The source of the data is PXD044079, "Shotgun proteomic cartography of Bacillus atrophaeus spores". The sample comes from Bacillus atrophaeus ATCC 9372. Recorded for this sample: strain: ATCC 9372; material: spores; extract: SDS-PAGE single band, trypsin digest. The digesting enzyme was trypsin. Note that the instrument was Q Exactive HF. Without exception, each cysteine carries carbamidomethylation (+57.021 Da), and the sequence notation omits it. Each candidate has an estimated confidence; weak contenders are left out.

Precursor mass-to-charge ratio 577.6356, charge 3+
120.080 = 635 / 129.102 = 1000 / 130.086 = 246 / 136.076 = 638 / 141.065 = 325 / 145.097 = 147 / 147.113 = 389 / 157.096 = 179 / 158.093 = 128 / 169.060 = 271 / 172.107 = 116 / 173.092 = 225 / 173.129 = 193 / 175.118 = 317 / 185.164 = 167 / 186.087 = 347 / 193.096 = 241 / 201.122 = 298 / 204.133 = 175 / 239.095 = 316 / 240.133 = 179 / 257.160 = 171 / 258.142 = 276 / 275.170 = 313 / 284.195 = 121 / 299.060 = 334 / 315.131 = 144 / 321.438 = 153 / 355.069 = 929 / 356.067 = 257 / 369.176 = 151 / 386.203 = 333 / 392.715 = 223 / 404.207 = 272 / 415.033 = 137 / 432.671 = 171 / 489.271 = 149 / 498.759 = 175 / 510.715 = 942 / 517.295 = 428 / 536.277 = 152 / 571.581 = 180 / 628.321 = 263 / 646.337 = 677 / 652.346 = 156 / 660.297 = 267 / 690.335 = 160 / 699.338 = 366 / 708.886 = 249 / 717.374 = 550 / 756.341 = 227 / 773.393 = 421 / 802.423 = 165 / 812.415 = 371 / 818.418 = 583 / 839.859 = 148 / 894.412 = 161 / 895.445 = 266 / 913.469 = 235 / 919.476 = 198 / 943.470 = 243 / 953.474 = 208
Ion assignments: y1 = 147.113, y2 = 275.170, y3 = 404.207, y4 = 517.295, y5 = 646.337, y6 = 717.374, y7 = 818.418, y8 = 919.476, y11^2+ = 652.346, y12^2+ = 708.886, b2 = 186.087, b3 = 315.131, b6 = 699.338, b7 = 812.415, b8 = 913.469, y1-H2O = 129.102, y1-NH3 = 130.086, y2-H2O = 257.160, y2-NH3 = 258.142, y3-H2O = 386.203, y5-H2O = 628.321, b2-NH3 = 169.060, b9-H2O^2+ = 498.759, a2 = 158.093
Ranking:
  ANEIRDLTTAEIEQK [secure, 99%]
Modified residues: none
Mass error: +0.2 ppm
Intensity explained: 44%
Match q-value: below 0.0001
From protein: Large ribosomal subunit protein uL29 (rpmC, A0ABM5M3I8)
Location: 3-17
Protein's organism: Bacillus atrophaeus